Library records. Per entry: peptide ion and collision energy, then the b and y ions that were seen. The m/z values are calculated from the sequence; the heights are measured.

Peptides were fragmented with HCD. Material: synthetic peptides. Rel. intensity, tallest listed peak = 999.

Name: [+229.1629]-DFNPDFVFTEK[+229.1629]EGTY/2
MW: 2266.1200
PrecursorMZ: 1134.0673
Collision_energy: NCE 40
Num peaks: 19
345.197 999 b1
492.266 360 b2
606.308 569 b3
703.361 70 b4
818.388 420 b5
826.451 130 y5
899.974 20 b11++
955.493 50 y6
964.496 20 b12++
965.457 140 b6
1056.541 60 y7
1064.525 70 b7
1203.609 80 y8
1211.593 30 b8
1302.678 20 y9
1312.641 10 b9
1441.684 10 b10
1449.746 20 y10
1661.826 10 y12

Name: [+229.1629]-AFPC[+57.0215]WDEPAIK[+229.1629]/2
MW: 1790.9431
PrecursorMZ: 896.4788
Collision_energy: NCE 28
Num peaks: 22
301.207 799 b1
376.276 569 y1
448.276 999 b2
489.360 210 y2
545.328 30 b3
560.397 60 y3
657.450 999 y4
672.845 70 y9++
705.359 130 b4
746.379 90 y10++
786.492 420 y5
891.438 70 b5
901.519 180 y6
1006.465 450 b6
1087.599 150 y7
1135.508 300 b7
1232.561 20 b8
1247.629 80 y8
1303.598 130 b9
1344.682 569 y9
1416.682 90 b10
1491.750 100 y10

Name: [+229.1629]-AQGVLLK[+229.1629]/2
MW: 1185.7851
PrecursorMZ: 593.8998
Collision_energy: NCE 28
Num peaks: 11
301.207 639 b1
376.276 999 y1
429.266 460 b2
486.287 150 b3
489.360 440 y2
602.444 490 y3
698.440 290 b5
701.512 50 y4
758.534 280 y5
811.524 290 b6
886.592 300 y6

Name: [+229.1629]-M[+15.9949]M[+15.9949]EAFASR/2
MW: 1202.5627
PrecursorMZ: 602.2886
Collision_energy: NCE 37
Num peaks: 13
175.119 999 y1
262.151 100 y2
333.188 100 y3
377.206 150 b1
480.257 140 y4
551.294 709 y5
653.284 110 b3
680.336 320 y6
724.321 170 b4
827.372 140 y7
871.389 120 b5
942.426 70 b6
1029.458 30 b7

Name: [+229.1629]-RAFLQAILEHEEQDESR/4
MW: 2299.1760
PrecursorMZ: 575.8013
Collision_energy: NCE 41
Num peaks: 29
175.119 260 y1
193.639 70 b1++
229.158 20 b2++
262.151 400 y2
302.692 50 b3++
359.234 70 b4++
386.271 40 b1
391.194 300 y3
423.263 899 b5++
457.308 20 b2
458.782 999 b6++
470.280 40 b10+++
506.221 120 y4
513.294 10 b11+++
515.215 20 y8++
515.324 589 b7++
571.866 230 b8++
604.377 70 b3
634.279 140 y5
636.387 220 b9++
717.461 90 b4
763.322 240 y6
845.519 170 b5
892.364 210 y7
916.557 390 b6
1029.423 50 y8
1029.641 150 b7
1142.725 30 b8
1158.466 20 y9

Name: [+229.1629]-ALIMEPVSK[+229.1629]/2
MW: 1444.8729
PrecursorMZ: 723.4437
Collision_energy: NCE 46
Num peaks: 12
301.207 999 b1
376.276 160 y1
414.291 899 b2
463.308 270 y2
527.375 440 b3
562.376 50 y3
658.416 150 b4
659.429 280 y4
787.459 70 b5
788.472 40 y5
884.511 10 b6
919.512 20 y6

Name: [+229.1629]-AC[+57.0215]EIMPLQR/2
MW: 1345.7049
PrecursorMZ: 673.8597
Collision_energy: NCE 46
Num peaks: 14
175.119 420 y1
301.207 180 b1
303.178 70 y2
416.262 10 y3
461.238 220 b2
513.314 180 y4
590.281 999 b3
644.355 80 y5
703.365 529 b4
757.439 80 y6
834.405 220 b5
886.482 20 y7
931.458 10 b6
1046.512 30 y8

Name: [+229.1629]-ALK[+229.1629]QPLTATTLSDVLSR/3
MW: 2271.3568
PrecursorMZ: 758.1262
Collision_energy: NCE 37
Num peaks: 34
175.119 240 y1
262.151 50 y2
301.207 220 b1
375.235 60 y3
386.278 290 b3++
414.291 130 b2
450.308 999 b4++
474.303 669 y4
498.834 140 b5++
555.376 589 b6++
589.330 50 y5
605.900 430 b7++
641.418 250 b8++
676.362 140 y6
691.942 210 b9++
742.466 260 b10++
771.549 60 b3
789.446 120 y7
799.008 50 b11++
842.524 50 b12++
890.494 140 y8
899.608 110 b4
900.038 350 b13++
930.044 50 y15++
949.572 40 b14++
986.586 60 y16++
991.542 170 y9
1049.630 90 b16++
1062.579 220 y10
1109.745 30 b6
1163.627 250 y11
1276.711 30 y12
1373.763 170 y13
1501.822 20 y14

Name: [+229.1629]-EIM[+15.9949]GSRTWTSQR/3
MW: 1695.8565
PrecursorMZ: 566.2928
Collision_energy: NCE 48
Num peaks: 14
175.119 949 y1
303.178 150 y2
359.213 999 b1
390.210 340 y3
467.746 160 y7++
472.297 470 b2
491.257 440 y4
511.262 50 y8++
539.773 100 y9++
619.332 30 b3
676.354 20 b4
677.337 400 y5
763.386 20 b5
778.384 230 y6

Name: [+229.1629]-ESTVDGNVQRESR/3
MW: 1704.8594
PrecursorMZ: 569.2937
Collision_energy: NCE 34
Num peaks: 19
175.119 140 y1
262.151 460 y2
274.151 10 y4++
338.180 20 y5++
359.213 60 b1
391.194 40 y3
446.245 30 b2
473.247 999 y8++
530.760 10 y9++
547.292 140 b3
580.294 10 y10++
630.818 10 y11++
646.361 70 b4
658.344 130 b10++
674.334 50 y12++
722.865 200 b11++
761.388 350 b5
818.409 30 b6
932.452 40 b7

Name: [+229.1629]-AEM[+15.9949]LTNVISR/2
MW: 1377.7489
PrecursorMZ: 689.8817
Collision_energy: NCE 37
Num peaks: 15
175.119 999 y1
262.151 233 y2
301.207 633 b1
375.235 133 y3
430.250 744 b2
474.303 133 y4
577.285 189 b3
588.346 611 y5
689.394 255 y6
791.417 89 b5
802.478 344 y7
905.460 300 b6
1004.528 111 b7
1117.612 55 b8
1204.645 44 b9